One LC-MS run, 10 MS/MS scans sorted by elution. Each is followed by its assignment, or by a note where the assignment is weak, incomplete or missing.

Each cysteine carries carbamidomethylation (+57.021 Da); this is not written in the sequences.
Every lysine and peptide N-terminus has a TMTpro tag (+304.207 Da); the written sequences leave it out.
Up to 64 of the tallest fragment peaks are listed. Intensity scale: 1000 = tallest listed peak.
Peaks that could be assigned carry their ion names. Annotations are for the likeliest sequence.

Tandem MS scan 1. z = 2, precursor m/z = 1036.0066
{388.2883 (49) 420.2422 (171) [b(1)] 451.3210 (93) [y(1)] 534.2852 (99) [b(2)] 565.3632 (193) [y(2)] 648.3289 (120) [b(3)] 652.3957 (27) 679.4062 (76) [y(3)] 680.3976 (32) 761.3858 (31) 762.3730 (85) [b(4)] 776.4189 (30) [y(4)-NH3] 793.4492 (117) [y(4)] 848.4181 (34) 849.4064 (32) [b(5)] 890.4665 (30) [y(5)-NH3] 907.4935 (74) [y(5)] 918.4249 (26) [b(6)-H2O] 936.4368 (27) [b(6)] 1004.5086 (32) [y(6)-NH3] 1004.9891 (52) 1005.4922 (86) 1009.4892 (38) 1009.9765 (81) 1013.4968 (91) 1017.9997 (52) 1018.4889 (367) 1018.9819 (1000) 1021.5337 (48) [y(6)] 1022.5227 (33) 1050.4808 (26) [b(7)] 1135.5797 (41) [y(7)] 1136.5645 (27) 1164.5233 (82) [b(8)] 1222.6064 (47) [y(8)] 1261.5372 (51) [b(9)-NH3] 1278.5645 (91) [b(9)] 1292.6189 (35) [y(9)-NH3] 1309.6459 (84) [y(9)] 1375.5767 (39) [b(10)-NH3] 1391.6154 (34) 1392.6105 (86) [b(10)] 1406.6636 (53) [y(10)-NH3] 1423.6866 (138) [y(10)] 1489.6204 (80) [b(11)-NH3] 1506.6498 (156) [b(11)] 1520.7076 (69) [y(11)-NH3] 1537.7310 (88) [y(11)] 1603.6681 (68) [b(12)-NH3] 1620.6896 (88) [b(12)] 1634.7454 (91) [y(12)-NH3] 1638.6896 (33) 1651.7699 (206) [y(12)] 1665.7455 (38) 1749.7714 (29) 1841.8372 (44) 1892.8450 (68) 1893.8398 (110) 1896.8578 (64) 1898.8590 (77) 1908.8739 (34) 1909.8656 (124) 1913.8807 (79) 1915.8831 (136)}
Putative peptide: N[+0.9840]NNNSSNNNNNNK (prob. 99%)
Mods: deamidation on N1
Error: +0.7 ppm
Intensity explained: 50%
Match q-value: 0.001
From protein: ubiquitinyl hydrolase 1 (PF3D7_1408700, Q8IM09)
Precursor neutral mass: 2069.999 Da

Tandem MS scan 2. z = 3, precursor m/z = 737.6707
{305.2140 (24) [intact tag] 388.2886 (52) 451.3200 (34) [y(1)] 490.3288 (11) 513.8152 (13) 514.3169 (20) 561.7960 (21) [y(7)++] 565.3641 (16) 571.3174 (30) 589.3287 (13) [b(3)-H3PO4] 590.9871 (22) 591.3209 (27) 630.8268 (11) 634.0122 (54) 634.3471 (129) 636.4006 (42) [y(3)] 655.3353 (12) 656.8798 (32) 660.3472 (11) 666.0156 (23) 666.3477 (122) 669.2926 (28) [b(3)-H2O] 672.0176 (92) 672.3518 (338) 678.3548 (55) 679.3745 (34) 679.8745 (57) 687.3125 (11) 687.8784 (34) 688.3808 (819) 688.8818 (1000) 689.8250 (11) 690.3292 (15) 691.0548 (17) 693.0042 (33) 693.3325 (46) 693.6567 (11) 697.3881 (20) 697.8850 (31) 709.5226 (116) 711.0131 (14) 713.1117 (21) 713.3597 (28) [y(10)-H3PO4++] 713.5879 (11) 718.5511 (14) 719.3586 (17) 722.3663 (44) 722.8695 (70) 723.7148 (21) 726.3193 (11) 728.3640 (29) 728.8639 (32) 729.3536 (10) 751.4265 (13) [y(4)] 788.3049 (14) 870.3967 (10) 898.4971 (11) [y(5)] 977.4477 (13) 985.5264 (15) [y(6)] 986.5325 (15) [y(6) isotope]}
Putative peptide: S[+79.9663]NTPS[+79.9663]HHSFDNAK as its M+1 isotope (prob. 55%); SNT[+79.9663]PS[+79.9663]HHSFDNAK as its M+1 isotope (prob. 20%); S[+79.9663]NT[+79.9663]PSHHSFDNAK as its M+1 isotope (prob. 15%)
The peaks do not settle the modification site.
From protein: GYF domain-containing protein (PF3D7_0604500, C6KSP3)
Precursor neutral mass: 2209.990 Da (M+1 peak)

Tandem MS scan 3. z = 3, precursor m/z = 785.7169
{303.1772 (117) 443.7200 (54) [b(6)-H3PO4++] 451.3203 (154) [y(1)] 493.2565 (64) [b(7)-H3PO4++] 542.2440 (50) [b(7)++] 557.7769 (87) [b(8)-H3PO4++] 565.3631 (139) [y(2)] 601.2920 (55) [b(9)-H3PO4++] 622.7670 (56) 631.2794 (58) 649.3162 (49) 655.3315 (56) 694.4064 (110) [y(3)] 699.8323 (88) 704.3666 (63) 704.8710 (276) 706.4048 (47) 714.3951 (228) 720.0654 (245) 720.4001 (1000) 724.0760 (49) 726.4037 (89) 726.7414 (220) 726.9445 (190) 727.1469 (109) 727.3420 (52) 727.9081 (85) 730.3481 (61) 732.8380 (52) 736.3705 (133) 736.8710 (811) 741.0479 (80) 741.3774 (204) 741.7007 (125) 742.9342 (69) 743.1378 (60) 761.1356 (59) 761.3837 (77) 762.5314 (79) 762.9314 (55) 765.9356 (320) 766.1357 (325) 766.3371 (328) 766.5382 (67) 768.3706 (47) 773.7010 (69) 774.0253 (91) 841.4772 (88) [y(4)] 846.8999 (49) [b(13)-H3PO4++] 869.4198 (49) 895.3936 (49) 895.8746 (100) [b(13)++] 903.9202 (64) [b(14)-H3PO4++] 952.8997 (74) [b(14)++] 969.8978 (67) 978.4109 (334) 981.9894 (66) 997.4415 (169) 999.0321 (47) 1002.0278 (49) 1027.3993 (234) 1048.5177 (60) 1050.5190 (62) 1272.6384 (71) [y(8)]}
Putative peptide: S[+79.9663]SSNSHVESNTFQ[+0.9840]NK (prob. 75%)
Precursor neutral mass: 2354.129 Da

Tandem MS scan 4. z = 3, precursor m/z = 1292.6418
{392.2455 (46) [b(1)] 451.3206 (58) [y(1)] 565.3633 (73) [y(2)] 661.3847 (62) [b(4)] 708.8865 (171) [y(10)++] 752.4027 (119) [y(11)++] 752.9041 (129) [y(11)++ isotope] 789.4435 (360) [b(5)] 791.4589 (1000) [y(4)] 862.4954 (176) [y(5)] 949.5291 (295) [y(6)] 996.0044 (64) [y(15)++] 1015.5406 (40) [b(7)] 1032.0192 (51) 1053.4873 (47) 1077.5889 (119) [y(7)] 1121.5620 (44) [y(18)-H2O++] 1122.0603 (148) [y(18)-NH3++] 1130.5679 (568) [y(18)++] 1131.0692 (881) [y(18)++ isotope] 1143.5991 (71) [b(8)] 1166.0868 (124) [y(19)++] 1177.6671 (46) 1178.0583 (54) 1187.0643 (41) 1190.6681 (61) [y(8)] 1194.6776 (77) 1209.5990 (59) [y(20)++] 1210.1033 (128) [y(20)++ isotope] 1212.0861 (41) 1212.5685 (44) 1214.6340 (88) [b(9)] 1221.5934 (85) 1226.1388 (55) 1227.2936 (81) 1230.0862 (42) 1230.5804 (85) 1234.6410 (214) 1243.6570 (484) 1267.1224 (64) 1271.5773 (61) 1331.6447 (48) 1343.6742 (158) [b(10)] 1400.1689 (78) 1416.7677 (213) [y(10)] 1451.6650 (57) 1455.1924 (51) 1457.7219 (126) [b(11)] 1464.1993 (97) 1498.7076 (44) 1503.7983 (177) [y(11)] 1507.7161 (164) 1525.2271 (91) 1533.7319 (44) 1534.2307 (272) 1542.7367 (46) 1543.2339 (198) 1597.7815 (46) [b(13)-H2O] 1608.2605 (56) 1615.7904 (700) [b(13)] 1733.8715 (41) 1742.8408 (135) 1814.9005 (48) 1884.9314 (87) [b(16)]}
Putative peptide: SPTAQPEQAENSAPTAEQTESPELQSAPENK as its M+1 isotope (prob. 95%)
Mods: only the fixed ones
Intensity explained: 68%
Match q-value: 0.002
Precursor neutral mass: 3874.904 Da (M+1 peak)

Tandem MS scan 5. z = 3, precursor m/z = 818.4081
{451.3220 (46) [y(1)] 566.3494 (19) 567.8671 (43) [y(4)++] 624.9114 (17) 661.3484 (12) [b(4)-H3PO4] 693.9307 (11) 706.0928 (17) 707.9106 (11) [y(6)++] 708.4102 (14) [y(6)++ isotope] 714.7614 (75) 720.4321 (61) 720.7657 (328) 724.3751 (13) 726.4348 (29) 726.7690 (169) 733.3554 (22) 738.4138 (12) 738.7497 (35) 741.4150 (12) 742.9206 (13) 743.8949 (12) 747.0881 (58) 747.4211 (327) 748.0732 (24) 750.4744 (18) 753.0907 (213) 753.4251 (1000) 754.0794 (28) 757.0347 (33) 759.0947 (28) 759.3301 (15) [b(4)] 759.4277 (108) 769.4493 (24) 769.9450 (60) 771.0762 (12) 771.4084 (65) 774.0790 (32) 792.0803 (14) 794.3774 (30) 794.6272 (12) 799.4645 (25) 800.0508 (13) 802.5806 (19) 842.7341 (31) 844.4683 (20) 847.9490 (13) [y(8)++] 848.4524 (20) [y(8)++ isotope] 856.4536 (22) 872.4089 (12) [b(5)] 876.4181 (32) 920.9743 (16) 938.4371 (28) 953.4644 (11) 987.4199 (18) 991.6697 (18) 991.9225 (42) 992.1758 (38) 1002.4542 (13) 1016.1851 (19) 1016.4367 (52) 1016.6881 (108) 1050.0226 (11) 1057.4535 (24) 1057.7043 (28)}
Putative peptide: ATS[+79.9663]DLS[+79.9663]S[+79.9663]IHNKK (prob. 30%); AT[+79.9663]SDLS[+79.9663]S[+79.9663]IHNKK (prob. 15%)
The peaks do not settle the modification site.
Precursor neutral mass: 2452.202 Da

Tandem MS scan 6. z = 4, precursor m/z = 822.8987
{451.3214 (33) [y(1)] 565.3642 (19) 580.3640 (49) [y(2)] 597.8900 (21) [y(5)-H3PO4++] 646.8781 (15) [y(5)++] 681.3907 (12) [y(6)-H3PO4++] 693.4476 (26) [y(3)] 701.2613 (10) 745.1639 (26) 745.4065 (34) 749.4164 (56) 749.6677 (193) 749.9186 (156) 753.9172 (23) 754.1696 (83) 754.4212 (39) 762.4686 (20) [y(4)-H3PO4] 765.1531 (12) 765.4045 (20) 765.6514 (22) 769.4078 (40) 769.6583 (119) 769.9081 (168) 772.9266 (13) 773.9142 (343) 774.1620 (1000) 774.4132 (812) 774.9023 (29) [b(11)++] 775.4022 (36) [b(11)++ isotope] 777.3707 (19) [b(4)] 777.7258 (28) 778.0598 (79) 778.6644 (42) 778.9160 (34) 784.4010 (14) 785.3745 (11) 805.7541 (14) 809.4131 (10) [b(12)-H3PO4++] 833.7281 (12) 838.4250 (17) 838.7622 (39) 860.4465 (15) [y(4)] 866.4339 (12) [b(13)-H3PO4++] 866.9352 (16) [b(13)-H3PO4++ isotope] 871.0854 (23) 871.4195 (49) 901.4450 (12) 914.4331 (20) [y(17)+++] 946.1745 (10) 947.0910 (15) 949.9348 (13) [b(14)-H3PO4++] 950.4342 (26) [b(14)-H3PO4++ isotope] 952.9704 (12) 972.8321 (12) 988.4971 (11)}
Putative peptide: ENNDSSIQSIRS[+79.9663]NS[+79.9663]KS[+79.9663]IEK (prob. 30%); ENNDS[+79.9663]SIQSIRSNS[+79.9663]KS[+79.9663]IEK (prob. 25%); ENNDSS[+79.9663]IQSIRSNS[+79.9663]KS[+79.9663]IEK (prob. 20%); ENNDSSIQS[+79.9663]IRSNS[+79.9663]KS[+79.9663]IEK (prob. 10%)
The peaks do not settle the modification site.
From protein: Coronin (PF3D7_1251200, Q8I4S2)
Precursor neutral mass: 3287.566 Da

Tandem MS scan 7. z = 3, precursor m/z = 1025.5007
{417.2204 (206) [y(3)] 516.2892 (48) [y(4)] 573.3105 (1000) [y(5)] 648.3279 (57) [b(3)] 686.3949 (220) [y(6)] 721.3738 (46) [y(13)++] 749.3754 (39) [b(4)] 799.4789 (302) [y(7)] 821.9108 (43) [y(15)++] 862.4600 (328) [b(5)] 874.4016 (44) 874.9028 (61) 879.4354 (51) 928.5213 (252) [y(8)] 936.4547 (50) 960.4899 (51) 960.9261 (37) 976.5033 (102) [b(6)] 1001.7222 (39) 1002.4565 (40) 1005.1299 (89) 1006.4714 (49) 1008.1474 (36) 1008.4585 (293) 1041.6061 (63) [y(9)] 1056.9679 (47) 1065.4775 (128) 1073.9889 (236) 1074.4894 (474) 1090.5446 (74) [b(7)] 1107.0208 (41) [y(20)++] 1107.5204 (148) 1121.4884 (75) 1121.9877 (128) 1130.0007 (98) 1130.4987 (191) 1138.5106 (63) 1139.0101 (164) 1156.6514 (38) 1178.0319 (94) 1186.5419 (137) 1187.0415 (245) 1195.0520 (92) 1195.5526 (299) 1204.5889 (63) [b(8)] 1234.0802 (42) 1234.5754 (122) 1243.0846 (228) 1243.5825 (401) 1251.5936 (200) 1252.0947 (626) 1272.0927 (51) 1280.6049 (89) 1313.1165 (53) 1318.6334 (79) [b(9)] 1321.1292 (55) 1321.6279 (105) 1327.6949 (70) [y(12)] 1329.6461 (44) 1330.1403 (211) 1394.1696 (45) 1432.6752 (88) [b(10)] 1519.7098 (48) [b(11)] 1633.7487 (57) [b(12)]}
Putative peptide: NNDTINNNNNSNNN[+0.9840]GNIELIGVQNR (prob. 60%); NNDTINNNNNSNNNGN[+0.9840]IELIGVQNR (prob. 35%)
The peaks do not settle the modification site.
From protein: Coatomer subunit beta' (PF3D7_0905900, Q8I390)
Precursor neutral mass: 3073.480 Da

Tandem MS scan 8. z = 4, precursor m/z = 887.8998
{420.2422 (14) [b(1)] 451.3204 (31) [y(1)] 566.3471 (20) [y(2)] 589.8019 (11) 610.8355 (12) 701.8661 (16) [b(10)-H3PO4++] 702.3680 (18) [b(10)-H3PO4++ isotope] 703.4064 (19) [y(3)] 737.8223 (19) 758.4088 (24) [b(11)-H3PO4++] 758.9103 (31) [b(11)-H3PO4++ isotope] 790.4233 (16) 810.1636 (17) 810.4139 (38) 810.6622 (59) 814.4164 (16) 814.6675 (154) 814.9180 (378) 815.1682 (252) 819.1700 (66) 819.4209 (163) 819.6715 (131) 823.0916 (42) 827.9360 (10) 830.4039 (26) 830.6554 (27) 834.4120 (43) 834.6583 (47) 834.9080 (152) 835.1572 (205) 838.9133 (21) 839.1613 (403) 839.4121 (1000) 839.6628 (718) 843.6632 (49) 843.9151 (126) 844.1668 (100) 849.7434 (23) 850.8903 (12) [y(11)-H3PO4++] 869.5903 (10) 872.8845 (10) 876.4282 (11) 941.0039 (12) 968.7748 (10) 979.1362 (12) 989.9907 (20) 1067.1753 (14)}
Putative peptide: DIS[+79.9663]LSRNENSIHNIS[+79.9663]ENS[+79.9663]YQHDK (prob. 20%); DISLS[+79.9663]RNENSIHNIS[+79.9663]ENS[+79.9663]YQHDK (prob. 10%); DISLSRNENS[+79.9663]IHNIS[+79.9663]ENS[+79.9663]YQHDK (prob. 10%); DIS[+79.9663]LSRNENSIHNIS[+79.9663]ENSY[+79.9663]QHDK (prob. 10%)
The peaks do not settle the modification site.
Precursor neutral mass: 3547.570 Da

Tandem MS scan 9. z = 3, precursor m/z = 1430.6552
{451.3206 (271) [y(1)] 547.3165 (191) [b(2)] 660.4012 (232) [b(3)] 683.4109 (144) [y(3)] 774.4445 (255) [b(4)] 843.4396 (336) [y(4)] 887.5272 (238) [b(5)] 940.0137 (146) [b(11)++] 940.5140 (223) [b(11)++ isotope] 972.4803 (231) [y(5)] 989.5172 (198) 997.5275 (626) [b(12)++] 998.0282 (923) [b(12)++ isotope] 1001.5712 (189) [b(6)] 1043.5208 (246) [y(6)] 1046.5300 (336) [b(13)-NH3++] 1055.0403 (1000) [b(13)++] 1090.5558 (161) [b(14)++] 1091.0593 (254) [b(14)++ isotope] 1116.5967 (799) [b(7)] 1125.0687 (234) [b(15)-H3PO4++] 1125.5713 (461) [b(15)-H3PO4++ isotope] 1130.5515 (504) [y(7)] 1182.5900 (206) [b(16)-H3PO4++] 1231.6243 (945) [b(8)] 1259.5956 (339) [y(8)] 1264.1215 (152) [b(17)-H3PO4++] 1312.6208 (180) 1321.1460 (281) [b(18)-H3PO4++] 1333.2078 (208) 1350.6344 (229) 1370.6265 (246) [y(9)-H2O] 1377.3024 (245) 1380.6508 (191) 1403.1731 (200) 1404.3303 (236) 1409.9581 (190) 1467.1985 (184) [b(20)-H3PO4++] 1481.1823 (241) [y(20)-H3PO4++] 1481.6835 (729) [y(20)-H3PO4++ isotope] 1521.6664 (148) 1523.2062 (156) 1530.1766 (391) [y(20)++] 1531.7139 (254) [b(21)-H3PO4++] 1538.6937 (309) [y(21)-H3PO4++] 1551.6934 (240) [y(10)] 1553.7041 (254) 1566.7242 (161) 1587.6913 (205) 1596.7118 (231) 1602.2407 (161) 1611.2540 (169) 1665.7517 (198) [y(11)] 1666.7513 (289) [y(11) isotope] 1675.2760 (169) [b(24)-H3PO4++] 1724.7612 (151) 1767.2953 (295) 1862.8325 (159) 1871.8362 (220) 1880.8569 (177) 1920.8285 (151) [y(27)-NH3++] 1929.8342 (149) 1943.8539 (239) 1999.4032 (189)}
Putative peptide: QNINLNDDNTKDDAS[+79.9663]N[+0.9840]YNYEESAECTMK (prob. 45%); QNINLNDDNTKDDAS[+79.9663]NYN[+0.9840]YEESAECTMK (prob. 25%); QNINLNDDNTKDDAS[+79.9663]NYNYEESAECTMK as its M+1 isotope (prob. 10%); QNINLNDDNTKDDASNY[+79.9663]NYEESAECTMK as its M+1 isotope (prob. 5%)
From protein: MCL1 domain-containing protein, putative (PF3D7_1305000, Q8IER6)
Precursor neutral mass: 4288.944 Da

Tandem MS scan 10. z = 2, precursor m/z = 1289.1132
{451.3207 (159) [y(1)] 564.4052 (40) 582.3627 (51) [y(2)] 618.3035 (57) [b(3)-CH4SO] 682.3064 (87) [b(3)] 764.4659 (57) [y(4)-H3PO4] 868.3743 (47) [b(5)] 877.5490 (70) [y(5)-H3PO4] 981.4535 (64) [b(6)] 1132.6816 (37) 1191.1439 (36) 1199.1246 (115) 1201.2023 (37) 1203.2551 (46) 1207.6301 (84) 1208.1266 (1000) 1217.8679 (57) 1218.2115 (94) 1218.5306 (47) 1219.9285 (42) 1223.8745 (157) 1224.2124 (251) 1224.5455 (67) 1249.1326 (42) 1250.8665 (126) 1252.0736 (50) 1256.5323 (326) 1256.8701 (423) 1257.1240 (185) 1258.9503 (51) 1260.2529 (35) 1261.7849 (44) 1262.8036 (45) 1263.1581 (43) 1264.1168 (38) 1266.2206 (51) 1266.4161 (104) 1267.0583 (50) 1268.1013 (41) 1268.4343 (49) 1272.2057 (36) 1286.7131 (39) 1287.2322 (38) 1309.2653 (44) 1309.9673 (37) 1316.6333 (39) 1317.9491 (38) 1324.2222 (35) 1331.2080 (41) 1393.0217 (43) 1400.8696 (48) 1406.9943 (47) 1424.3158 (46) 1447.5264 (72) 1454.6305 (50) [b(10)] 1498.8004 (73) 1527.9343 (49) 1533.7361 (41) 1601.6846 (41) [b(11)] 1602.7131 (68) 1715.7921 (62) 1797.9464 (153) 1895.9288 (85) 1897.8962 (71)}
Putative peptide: DM[+15.9949]DGEISQEEFLS[+79.9663]IMK as its M+1 isotope (prob. 90%)
Mods: oxidation on M2 and phosphorylation on S13
Intensity explained: 12%
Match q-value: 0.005
Precursor neutral mass: 2576.212 Da (M+1 peak)

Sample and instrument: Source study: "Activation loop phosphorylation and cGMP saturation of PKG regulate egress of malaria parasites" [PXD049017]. The origin of the sample is Plasmodium falciparum 3D7. Saponin-lysed schizonts, urea extraction, LysC/trypsin digestion, TMTpro 18-plex labelling, SMOAC (TiO2 and Fe-NTA) phosphopeptide enrichment, high-pH reversed-phase fractionation; nanoLC on 50 cm EASY-Spray column, Orbitrap DDA with HCD MS2 and SPS MS3. Recorded for this sample: strain: 3D7; material: schizonts; treatment: compound 2 for 2 h then washout for 15 min; extract: phosphopeptides (SMOAC TiO2 and Fe-NTA), high pH reversed-phase fraction; tmt mix: PKG-GFP control, pkg T695A and pkg T695E lines (rapamycin treated), 3 biological x 2 technical replicates; fraction: 4. The proteins had been digested by trypsin. Fragmentation by CID; spectra measured on Orbitrap Eclipse.